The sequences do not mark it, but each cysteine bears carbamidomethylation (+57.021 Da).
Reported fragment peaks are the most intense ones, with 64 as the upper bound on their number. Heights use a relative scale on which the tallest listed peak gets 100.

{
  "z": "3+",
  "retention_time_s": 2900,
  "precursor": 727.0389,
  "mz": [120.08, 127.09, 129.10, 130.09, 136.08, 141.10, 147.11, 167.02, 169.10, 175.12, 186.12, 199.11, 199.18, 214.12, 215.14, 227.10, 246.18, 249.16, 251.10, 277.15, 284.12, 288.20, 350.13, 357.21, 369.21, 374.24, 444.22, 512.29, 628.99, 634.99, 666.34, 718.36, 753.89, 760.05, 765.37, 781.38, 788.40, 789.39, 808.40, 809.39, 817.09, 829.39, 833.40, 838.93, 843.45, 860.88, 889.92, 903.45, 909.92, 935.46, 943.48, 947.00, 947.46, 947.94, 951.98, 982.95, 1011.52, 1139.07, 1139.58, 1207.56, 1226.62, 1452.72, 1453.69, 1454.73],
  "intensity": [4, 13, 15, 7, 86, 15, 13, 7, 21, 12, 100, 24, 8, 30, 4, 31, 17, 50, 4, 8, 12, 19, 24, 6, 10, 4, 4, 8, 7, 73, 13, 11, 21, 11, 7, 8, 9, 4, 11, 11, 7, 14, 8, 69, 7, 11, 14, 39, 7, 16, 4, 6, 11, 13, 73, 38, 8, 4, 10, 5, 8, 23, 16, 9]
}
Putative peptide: LYPEGLAQLARADDYEQVK
Confidence in the match: 99%
Modified residues: none
Formula: C97H151N25O32
Precursor error: -0.4 ppm
Species: Homo sapiens
Stretches of unproven order: L1-Y2, P3-L6, Q8-D13
Interpreted peaks: 129.10 [y1-H2O], 130.09 [y1-NH3], 136.08 [immonium Y], 147.11 [y1], 246.18 [y2], 249.16 [a2], 277.15 [b2], 284.12 [int PEG], 357.21 [y3-NH3], 374.24 [y3], 634.99 [y17^3], 666.34 [y5], 718.36 [y12^2], 753.89 [y13^2], 781.38 [y6], 838.93 [b15^2], 903.45 [b16^2], 943.48 [y17-NH3^2], 951.98 [y17^2]

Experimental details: The biological source of the sample is Homo sapiens. Protein cleavage by trypsin. Dissociation method: HCD.